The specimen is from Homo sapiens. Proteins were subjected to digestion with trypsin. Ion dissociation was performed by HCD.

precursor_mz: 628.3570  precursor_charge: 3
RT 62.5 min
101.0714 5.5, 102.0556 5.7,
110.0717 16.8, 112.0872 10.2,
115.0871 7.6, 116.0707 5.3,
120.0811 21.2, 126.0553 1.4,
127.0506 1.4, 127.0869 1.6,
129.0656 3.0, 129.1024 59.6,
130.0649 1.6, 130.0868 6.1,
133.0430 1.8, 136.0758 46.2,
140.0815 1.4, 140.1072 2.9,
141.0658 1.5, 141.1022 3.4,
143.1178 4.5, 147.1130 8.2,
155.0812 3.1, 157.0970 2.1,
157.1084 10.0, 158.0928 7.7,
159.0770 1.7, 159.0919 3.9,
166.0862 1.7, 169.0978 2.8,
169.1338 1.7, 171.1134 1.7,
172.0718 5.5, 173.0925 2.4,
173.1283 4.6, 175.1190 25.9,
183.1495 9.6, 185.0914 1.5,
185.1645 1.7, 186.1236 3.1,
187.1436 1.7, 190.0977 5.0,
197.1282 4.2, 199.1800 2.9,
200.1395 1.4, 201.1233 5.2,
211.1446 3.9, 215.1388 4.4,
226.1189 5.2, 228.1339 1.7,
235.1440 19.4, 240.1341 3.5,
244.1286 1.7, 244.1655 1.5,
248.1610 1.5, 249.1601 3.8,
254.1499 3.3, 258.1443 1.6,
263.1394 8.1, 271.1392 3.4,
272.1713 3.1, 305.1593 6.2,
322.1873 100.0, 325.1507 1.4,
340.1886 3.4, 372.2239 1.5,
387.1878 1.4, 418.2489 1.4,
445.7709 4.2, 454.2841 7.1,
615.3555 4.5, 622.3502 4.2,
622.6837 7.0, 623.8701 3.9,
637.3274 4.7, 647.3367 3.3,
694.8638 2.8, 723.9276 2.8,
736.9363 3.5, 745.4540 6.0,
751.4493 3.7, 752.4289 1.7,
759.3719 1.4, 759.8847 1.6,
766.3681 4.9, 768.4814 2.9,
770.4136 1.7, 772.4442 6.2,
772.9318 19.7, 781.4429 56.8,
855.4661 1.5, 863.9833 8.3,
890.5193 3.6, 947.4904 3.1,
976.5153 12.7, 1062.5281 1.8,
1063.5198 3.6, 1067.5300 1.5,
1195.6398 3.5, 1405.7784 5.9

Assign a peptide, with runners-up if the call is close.
1. RPIKGAAGRPLELSDFR (0.99)

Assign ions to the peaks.
y1	175.1190
y2	322.1873
y5	637.3274
y6	766.3681
y8	976.5153
y13++	694.8638
y16++	863.9833
b8	751.4493
b9++	454.2841
b12++	623.8701
b14++	723.9276
b15++	781.4429
y1-H2O	157.1084
y1-NH3	158.0928
y2-NH3	305.1593
y16-NH3++	855.4661
b9-NH3	890.5193
b9-NH3++	445.7709
b12-NH3++	615.3555
b15-H2O++	772.4442
b15-NH3++	772.9318
precursor-H2O+++	622.3502
precursor-NH3+++	622.6837
int. GA-CO	101.0714
int. GA	129.0656
int. LS-CO	173.1283
int. PI-CO	183.1495
int. KG	186.1236
int. LS	201.1233
int. PI	211.1446
int. PLE	340.1886
E immonium	102.0556
R-NH3 immonium	112.0872
F immonium	120.0811

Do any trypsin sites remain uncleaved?
Missed sites: 1, after K4.